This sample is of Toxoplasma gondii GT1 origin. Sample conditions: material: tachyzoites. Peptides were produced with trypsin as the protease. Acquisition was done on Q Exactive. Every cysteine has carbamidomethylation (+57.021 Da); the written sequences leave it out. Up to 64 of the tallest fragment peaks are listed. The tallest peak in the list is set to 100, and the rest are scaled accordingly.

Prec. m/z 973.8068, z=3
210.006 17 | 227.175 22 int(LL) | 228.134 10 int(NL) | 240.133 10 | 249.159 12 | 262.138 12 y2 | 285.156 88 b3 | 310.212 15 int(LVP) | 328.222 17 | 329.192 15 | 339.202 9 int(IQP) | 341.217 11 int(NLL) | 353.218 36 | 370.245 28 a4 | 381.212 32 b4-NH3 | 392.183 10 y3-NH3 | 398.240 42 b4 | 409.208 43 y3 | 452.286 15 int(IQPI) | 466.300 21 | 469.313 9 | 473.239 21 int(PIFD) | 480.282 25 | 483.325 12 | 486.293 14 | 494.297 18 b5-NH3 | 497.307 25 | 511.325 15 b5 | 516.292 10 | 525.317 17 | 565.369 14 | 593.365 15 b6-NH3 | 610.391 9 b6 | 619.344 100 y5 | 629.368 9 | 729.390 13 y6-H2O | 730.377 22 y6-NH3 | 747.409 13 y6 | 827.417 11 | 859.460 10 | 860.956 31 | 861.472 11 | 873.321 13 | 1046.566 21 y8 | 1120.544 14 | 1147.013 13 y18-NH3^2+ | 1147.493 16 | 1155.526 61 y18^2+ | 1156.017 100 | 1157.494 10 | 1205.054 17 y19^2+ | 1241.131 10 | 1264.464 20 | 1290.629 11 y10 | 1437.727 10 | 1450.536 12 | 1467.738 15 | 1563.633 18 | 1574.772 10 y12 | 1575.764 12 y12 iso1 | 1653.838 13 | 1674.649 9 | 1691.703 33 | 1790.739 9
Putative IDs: {"IGNLLVPNSNYCHFEDWIQPIFDK": "confident"}
Elemental formula: C135H195N33O38S; Calculated monoisotopic mass: 2918.4062 Da; Precursor mass error: -2.6 ppm; Bonds covered: 11 of 23; From protein: deoxyhypusine synthase (TGGT1_235620, S7URL0); Species: Toxoplasma gondii; Order taken from the database: I1-N3, P7-C12, H13-F14, E15-D16, W17-I18, P20-I21, D23-K24